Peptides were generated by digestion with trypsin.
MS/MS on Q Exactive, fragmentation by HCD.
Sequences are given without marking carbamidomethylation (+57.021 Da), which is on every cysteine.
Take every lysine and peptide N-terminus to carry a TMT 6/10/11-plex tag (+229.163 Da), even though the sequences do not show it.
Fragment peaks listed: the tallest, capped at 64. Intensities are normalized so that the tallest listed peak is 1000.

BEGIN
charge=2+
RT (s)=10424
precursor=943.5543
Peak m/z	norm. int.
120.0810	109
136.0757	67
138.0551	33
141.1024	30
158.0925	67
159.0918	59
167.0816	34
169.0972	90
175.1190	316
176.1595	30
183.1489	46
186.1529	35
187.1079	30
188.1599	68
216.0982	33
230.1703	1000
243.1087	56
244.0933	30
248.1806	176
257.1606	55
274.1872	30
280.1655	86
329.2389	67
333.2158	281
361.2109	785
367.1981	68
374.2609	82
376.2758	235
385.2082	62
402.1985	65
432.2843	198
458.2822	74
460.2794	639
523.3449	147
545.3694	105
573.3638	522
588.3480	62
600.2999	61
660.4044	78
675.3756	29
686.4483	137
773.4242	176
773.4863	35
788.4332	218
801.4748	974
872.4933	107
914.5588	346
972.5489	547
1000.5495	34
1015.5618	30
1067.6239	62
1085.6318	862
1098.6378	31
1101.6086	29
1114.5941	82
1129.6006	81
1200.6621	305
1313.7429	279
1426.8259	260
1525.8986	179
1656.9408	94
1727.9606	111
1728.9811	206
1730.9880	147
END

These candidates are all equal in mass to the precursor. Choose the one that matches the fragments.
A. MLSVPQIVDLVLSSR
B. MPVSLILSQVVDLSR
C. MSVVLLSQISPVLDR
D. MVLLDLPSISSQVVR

Choice D (MVLLDLPSISSQVVR).

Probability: 99%
Fragment assignments:
158.0925	y(1)-NH3
175.1190	y(1)
216.0982	SQ internal
230.1703	whole tag
257.1606	y(2)-NH3
274.1872	y(2)
333.2158	a(1)
361.2109	b(1)
385.2082	PSIS internal
402.1985	SSQV internal
432.2843	a(2)
460.2794	b(2)
545.3694	a(3)
573.3638	b(3)
588.3480	y(5)
600.2999	PSISSQ internal
675.3756	y(6)
686.4483	b(4)
801.4748	b(5)
914.5588	b(6)
972.5489	y(9)
1067.6239	y(10)-H2O
1085.6318	y(10)
1098.6378	b(8)
1200.6621	y(11)
1313.7429	y(12)
1426.8259	y(13)
1525.8986	y(14)